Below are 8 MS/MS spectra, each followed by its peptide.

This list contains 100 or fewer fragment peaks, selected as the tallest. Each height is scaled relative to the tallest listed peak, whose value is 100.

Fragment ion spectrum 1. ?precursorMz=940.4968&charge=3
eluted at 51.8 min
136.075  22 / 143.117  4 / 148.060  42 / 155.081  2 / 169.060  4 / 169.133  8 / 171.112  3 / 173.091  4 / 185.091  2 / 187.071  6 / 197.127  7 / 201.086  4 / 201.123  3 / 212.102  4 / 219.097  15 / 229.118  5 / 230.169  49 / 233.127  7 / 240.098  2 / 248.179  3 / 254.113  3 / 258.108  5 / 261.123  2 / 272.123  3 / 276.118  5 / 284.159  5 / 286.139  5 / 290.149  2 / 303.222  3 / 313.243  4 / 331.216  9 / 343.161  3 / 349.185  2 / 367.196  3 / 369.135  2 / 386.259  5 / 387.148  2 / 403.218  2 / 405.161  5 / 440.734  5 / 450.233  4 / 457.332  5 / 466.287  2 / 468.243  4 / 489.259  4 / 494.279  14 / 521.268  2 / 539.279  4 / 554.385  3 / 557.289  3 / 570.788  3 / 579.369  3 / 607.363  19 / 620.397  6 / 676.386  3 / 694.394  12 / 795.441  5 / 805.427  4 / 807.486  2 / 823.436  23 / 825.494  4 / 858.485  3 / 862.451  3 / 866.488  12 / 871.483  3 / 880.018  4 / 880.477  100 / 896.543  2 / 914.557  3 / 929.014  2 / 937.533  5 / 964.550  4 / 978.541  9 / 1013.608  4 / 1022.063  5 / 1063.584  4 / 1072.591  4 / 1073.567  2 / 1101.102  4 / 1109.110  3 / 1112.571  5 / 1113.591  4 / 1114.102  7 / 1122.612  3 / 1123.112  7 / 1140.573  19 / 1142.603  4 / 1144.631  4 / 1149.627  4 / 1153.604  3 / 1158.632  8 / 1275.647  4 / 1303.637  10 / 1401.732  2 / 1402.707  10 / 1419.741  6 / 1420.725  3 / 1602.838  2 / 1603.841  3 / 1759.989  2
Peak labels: 136.075 is imm. Y, 143.117 is AV-CO internal, 148.060 is y1, 155.081 is GP internal, 169.060 is EG-H2O internal, 169.133 is PV-CO internal, 171.112 is AV internal, 173.091 is TA internal, 187.071 is EG internal, 197.127 is PV internal, 201.086 is y2-H2O, 201.123 is LS internal, 219.097 is y2, 229.118 is VE internal, 230.169 is tag ion, 233.127 is PY-CO internal, 258.108 is y3-H2O, 261.123 is PY internal, 276.118 is y3, 284.159 is PVS internal, 286.139 is VEG internal, 303.222 is a1, 331.216 is b1, 387.148 is y4-H2O, 405.161 is y4, 457.332 is VK(+229.16) internal, 466.287 is a2, 494.279 is b2, 554.385 is VK(+229.16)P internal, 557.289 is PVSTTA internal, 579.369 is a3, 607.363 is b3, 620.397 is YVK(+229.16) internal, 676.386 is b4-H2O, 694.394 is b4, 795.441 is a5, 805.427 is b5-H2O, 823.436 is b5, 862.451 is b6-H2O, 871.483 is b11-H2O²⁺, 929.014 is b12²⁺, 978.541 is b13²⁺, 1022.063 is b14²⁺, 1063.584 is b15-H2O²⁺, 1072.591 is b15²⁺, 1114.102 is b16-H2O²⁺, 1123.112 is b16²⁺, 1140.573 is b8, 1149.627 is b17-H2O²⁺, 1158.632 is b17²⁺, 1275.647 is a9, 1303.637 is b9, 1402.707 is b10
Peptide call: (+229.16)-TYLSEGPYYVK(+229.16)PVSTTAVEGAE, probability 99%
Mods: a TMT 6/10/11-plex tag on the N-terminus and a TMT 6/10/11-plex tag on K11; Elemental formula: C123[13C]8H201N25[15N]2O41; Error: +0.1 ppm; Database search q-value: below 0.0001; Organism: Homo sapiens

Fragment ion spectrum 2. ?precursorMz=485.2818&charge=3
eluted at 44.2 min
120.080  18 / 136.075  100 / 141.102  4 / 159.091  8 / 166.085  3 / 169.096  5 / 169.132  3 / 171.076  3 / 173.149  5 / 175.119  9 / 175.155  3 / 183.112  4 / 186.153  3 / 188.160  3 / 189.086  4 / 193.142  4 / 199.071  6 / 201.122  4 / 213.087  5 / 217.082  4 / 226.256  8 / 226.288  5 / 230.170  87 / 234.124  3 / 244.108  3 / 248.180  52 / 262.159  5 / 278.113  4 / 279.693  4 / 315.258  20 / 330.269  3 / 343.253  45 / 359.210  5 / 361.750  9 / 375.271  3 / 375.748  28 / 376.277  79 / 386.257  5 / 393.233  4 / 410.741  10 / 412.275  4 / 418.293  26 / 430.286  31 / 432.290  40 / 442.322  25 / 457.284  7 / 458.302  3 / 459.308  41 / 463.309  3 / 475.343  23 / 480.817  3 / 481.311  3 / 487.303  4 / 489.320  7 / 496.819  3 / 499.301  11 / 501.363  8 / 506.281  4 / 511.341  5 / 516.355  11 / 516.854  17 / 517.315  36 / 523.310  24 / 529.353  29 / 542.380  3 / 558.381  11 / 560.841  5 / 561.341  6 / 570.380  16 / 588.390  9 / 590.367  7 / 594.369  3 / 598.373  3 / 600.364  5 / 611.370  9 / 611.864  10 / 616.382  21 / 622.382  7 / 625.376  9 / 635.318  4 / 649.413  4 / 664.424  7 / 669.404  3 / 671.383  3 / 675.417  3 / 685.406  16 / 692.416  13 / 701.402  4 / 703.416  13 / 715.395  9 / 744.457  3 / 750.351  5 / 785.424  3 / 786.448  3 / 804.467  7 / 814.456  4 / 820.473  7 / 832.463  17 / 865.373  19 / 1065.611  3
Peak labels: 230.170 is tag ion, 262.159 is y2²⁺, 315.258 is a1, 343.253 is b1, 376.277 is y1, 412.275 is b2-H2O, 430.286 is b2, 489.320 is a3, 499.301 is b3-H2O, 506.281 is y2-NH3, 517.315 is b3, 523.310 is y2, 558.381 is y3-CH4SO, 588.390 is a4, 598.373 is b4-H2O, 616.382 is b4, 622.382 is y3, 685.406 is b5-H2O, 703.416 is b5, 804.467 is a6, 814.456 is b6-H2O, 832.463 is b6
Peptide call: (+229.16)-ISSVSEVM(+15.99)K(+229.16), probability 99%
Mods: a TMT 6/10/11-plex tag on the N-terminus, oxidation on M8 and a TMT 6/10/11-plex tag on K9; Elemental formula: C57[13C]8H114N12[15N]2O20S; Error: -1.9 ppm; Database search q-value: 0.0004; Organism: Homo sapiens

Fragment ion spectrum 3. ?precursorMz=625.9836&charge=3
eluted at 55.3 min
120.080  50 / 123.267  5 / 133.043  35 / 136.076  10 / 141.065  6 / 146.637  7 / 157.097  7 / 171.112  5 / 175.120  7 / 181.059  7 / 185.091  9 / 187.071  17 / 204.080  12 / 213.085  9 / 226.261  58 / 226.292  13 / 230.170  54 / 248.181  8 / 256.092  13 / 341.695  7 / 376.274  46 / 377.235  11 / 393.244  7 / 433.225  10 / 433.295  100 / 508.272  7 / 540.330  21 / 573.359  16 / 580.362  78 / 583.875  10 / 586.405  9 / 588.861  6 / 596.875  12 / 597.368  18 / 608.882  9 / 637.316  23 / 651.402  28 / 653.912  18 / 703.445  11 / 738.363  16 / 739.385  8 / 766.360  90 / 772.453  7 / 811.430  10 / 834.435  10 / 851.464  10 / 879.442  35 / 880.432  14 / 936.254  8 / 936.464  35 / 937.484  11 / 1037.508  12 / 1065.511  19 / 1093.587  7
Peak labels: 120.080 is imm. F, 133.043 is imm. C(cam), 171.112 is LG internal, 187.071 is GE internal, 230.170 is tag ion, 376.274 is y1, 377.235 is b1, 433.295 is y2, 508.272 is b2, 580.362 is y3, 637.316 is b3, 651.402 is y4, 738.363 is a4, 766.360 is b4, 811.430 is y5, 879.442 is b5, 936.464 is b6, 1037.508 is a7, 1065.511 is b7
Peptide call: (+229.16)-FMEELGEC(+57.02)AFGK(+229.16), probability 99%
Mods: a TMT 6/10/11-plex tag on the N-terminus, carbamidomethylation on C8 and a TMT 6/10/11-plex tag on K12; Elemental formula: C78[13C]8H132N16[15N]2O24S2; Error: -1.2 ppm; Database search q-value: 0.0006; Organism: Homo sapiens

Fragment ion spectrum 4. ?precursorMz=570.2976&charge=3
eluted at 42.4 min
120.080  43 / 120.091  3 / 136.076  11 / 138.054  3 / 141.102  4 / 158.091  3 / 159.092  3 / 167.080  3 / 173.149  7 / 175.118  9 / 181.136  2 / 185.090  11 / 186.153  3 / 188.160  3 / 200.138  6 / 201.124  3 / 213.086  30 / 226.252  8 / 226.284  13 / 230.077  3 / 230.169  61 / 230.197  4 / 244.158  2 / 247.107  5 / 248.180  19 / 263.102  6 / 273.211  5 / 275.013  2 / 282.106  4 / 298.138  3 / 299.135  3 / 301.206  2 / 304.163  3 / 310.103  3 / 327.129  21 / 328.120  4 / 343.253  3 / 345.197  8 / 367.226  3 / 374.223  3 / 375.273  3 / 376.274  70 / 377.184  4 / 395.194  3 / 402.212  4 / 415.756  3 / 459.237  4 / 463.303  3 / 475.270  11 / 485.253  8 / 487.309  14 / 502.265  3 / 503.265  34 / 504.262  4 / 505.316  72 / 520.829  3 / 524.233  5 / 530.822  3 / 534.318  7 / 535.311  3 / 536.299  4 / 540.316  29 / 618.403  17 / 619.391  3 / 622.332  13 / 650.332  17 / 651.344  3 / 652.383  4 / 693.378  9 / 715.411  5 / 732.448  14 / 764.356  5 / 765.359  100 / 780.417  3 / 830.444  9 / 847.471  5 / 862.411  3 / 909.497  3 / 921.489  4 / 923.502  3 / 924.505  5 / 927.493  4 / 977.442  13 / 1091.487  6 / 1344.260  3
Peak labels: 120.080 is imm. F, 185.090 is DP-CO internal, 213.086 is DP internal, 230.077 is DN internal, 230.169 is tag ion, 244.158 is y2-H2O²⁺, 263.102 is FD internal, 327.129 is PDN internal, 345.197 is b1, 374.223 is a2, 376.274 is y1, 402.212 is b2, 475.270 is a3, 485.253 is b3-H2O, 487.309 is y2-H2O, 503.265 is b3, 505.316 is y2, 618.403 is y3, 650.332 is b4, 715.411 is y4-NH3, 732.448 is y4, 765.359 is b5, 830.444 is y5-NH3, 847.471 is y5, 862.411 is b6, 927.493 is y6-NH3, 977.442 is b7, 1091.487 is b8
Peptide call: (+229.16)-DGTFDPDNLEK(+229.16), probability 99%
Mods: a TMT 6/10/11-plex tag on the N-terminus and a TMT 6/10/11-plex tag on K11; Elemental formula: C69[13C]8H119N15[15N]2O26; Error: -0.7 ppm; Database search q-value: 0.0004; Organism: Homo sapiens

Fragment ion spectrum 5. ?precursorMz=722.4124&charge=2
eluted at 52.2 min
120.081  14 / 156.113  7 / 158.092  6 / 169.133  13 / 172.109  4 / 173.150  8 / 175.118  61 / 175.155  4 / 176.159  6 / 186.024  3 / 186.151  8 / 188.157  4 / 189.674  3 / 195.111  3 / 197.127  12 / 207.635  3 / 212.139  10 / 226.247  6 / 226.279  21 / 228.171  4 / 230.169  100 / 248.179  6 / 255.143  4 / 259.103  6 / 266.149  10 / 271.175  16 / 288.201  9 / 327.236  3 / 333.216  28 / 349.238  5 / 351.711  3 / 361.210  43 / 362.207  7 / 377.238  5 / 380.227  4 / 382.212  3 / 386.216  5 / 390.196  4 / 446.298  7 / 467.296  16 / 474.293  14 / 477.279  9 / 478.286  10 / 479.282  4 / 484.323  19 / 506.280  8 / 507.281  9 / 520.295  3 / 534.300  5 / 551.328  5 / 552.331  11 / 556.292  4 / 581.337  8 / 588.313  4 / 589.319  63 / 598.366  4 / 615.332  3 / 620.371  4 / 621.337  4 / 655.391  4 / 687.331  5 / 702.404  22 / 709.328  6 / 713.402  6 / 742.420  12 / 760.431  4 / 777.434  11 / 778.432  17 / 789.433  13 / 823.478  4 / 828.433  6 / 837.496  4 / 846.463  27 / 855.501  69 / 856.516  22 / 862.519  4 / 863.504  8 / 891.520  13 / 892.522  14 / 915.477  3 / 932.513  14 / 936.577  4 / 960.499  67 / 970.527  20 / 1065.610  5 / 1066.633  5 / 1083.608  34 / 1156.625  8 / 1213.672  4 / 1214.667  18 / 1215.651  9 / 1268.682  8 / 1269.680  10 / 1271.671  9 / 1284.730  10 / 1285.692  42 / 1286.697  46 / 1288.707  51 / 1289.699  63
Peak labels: 158.092 is y1-NH3, 169.133 is PV-CO internal, 175.118 is y1, 197.127 is PV internal, 230.169 is tag ion, 259.103 is SGN internal, 271.175 is y2-NH3, 288.201 is y2, 333.216 is a1, 361.210 is b1, 446.298 is a2, 467.296 is y4-NH3, 474.293 is b2, 484.323 is y4, 581.337 is y5-NH3, 589.319 is b3, 598.366 is y5, 655.391 is y6, 702.404 is b4, 713.402 is precursor-H2O²⁺, 742.420 is y7, 789.433 is b5, 837.496 is y8-H2O, 846.463 is b6, 855.501 is y8, 960.499 is b7, 970.527 is y9, 1065.610 is y10-H2O, 1083.608 is y10, 1156.625 is b9
Peptide call: (+229.16)-MIDLSGNPVLR, probability 99%
Mods: a TMT 6/10/11-plex tag on the N-terminus; Elemental formula: C60[13C]4H111N16[15N]O18S; Error: -1.1 ppm; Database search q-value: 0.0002; Organism: Homo sapiens

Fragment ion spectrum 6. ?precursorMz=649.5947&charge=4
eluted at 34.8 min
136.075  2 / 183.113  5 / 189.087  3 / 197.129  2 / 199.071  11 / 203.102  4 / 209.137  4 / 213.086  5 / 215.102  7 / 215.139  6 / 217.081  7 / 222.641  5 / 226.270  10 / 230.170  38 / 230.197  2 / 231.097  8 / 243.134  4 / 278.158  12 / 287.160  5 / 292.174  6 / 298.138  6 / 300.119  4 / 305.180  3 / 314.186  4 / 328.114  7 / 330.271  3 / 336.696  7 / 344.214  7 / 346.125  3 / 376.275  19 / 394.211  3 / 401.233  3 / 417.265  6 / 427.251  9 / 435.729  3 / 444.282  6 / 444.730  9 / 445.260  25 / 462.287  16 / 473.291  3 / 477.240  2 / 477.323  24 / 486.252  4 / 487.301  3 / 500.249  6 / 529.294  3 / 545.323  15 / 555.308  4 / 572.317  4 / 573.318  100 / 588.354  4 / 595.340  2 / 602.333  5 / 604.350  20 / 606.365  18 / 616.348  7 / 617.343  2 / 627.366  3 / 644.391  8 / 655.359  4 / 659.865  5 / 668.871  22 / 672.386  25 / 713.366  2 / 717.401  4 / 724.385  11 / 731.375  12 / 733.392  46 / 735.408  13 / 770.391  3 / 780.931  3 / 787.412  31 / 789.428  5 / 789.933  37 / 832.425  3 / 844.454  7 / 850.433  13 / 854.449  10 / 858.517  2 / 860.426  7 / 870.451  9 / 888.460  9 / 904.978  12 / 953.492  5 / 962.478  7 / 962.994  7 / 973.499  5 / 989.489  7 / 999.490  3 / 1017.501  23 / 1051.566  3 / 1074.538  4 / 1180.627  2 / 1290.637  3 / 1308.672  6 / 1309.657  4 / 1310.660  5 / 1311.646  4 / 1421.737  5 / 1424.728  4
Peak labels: 189.087 is DT-CO internal, 199.071 is DT-H2O internal, 203.102 is TE-CO internal, 213.086 is TE-H2O internal, 215.102 is VD internal, 215.139 is EI-CO internal, 217.081 is DT internal, 230.170 is tag ion, 231.097 is TE internal, 243.134 is EI internal, 328.114 is DTE-H2O internal, 344.214 is b2, 346.125 is DTE internal, 376.275 is y1, 417.265 is a3, 427.251 is b3-H2O, 445.260 is b3, 473.291 is K(+229.16)D internal, 477.323 is y2, 545.323 is a4, 555.308 is b4-H2O, 573.318 is b4, 588.354 is y3-H2O, 595.340 is y6-H2O²⁺, 602.333 is EK(+229.16)D internal, 604.350 is y6²⁺, 606.365 is y3, 616.348 is EEK(+229.16) internal, 644.391 is a5, 655.359 is b5-NH3, 659.865 is y7-H2O²⁺, 668.871 is y7²⁺, 672.386 is b5, 717.401 is y4-H2O, 724.385 is y8-H2O²⁺, 731.375 is EEK(+229.16)D internal, 733.392 is y8²⁺, 735.408 is y4, 770.391 is y16³⁺, 780.931 is y9-H2O²⁺, 787.412 is b6, 789.933 is y9²⁺, 832.425 is y5-H2O, 850.433 is y5, 854.449 is y10²⁺, 870.451 is b7-H2O, 888.460 is b7, 904.978 is y11²⁺, 953.492 is y12-H2O²⁺, 999.490 is b8-H2O, 1017.501 is b8
Peptide call: (+229.16)-GGTQVDTEIEEK(+229.16)DEETK(+229.16), probability 99%
Mods: a TMT 6/10/11-plex tag on the N-terminus, a TMT 6/10/11-plex tag on K12 and a TMT 6/10/11-plex tag on K17; Elemental formula: C101[13C]12H186N23[15N]3O42; Error: -1.3 ppm; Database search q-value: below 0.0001; Organism: Homo sapiens

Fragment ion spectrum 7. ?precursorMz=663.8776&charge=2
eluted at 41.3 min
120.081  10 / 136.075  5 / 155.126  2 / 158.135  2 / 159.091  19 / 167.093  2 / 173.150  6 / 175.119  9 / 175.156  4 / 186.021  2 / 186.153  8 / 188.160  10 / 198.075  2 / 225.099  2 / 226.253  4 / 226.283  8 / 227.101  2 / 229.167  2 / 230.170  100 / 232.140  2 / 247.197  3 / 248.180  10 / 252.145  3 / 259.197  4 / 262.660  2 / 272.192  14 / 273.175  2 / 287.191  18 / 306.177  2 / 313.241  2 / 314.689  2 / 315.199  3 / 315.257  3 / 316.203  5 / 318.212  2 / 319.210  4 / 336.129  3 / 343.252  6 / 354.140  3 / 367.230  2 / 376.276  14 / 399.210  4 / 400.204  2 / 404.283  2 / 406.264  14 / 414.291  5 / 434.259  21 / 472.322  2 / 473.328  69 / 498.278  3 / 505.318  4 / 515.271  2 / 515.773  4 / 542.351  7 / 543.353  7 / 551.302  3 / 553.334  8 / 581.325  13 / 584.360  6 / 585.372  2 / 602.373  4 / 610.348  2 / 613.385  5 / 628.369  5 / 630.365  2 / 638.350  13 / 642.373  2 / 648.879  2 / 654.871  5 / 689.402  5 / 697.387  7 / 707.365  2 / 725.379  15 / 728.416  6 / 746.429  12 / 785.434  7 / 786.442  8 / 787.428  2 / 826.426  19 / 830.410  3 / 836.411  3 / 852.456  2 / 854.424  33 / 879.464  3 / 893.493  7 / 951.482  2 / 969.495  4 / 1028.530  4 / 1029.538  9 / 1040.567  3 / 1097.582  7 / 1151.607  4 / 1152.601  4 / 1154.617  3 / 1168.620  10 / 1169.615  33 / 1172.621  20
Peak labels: 120.081 is imm. F, 230.170 is tag ion, 259.197 is a1, 287.191 is b1, 376.276 is y1, 406.264 is a2, 434.259 is b2, 473.328 is y2, 553.334 is a3, 581.325 is b3, 584.360 is y3-H2O, 602.373 is y3, 638.350 is b4, 654.871 is precursor-H2O²⁺, 689.402 is y4, 697.387 is a5, 707.365 is b5-H2O, 725.379 is b5, 728.416 is y5-H2O, 746.429 is y5, 826.426 is a6, 836.411 is b6-H2O, 854.424 is b6, 893.493 is y6, 951.482 is b7, 1040.567 is y7
Peptide call: (+229.16)-GFFGSEPK(+229.16), probability 99%
Mods: a TMT 6/10/11-plex tag on the N-terminus and a TMT 6/10/11-plex tag on K8; Elemental formula: C57[13C]8H97N11[15N]2O16; Error: +1.6 ppm; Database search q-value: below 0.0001; Organism: Homo sapiens

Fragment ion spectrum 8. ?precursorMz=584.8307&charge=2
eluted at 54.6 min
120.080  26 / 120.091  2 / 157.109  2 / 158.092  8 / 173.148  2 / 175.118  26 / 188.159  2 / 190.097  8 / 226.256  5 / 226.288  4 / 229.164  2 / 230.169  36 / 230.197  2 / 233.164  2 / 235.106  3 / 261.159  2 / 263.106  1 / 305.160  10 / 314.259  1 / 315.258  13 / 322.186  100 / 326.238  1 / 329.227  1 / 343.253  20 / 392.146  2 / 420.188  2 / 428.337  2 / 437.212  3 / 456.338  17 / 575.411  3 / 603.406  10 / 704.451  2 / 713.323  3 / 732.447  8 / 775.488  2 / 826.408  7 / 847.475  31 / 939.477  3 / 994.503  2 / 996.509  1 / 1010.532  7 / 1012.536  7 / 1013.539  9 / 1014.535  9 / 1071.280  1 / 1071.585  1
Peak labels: 120.080 is imm. F, 157.109 is y1-H2O, 158.092 is y1-NH3, 175.118 is y1, 230.169 is tag ion, 233.164 is LF-CO internal, 261.159 is LF internal, 305.160 is y2-NH3, 315.258 is a1, 322.186 is y2, 343.253 is b1, 392.146 is FED internal, 420.188 is y3-NH3, 428.337 is a2, 437.212 is y3, 456.338 is b2, 575.411 is a3, 603.406 is b3, 704.451 is a4, 713.323 is y5, 732.447 is b4, 826.408 is y6, 847.475 is b5
Peptide call: (+229.16)-ILFEDFR, probability 99%
Mods: a TMT 6/10/11-plex tag on the N-terminus; Elemental formula: C53[13C]4H86N11[15N]O14; Error: -1.9 ppm; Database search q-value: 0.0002; Organism: Homo sapiens

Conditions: Species of origin: Homo sapiens. Digestion was done with trypsin. Fragmentation by HCD; spectra measured on Orbitrap Fusion.